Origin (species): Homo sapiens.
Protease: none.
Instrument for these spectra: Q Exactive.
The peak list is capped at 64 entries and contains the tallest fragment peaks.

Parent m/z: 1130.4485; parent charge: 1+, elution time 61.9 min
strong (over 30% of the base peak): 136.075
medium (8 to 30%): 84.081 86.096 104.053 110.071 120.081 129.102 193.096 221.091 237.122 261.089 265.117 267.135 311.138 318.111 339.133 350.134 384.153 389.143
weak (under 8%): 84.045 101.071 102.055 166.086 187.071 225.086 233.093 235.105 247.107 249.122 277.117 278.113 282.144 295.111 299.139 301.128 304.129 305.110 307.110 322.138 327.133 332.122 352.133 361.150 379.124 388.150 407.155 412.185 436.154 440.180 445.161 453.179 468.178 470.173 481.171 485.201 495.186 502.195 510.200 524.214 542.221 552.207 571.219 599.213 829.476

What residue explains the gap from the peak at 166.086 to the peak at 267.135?
The interval measures 101.049 and matches threonine (T), residue mass 101.048.

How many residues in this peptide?
9 residues in total.

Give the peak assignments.
84.045,immonium E-H2O
102.055,immonium E
104.053,immonium M
120.081,immonium F
136.075,immonium Y
166.086,y(1)
193.096,a(2)
221.091,b(2)
249.122,y(2)-H2O
267.135,y(2)
318.111,internal-MEG
332.122,internal-EGY-H2O
350.134,internal-EGY
352.133,b(3)
384.153,internal-GYY
412.185,y(3)-H2O
453.179,a(4)
481.171,b(4)
485.201,internal-GYYT

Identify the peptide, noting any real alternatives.
GYMEGYYTF
Probability correct: 0.98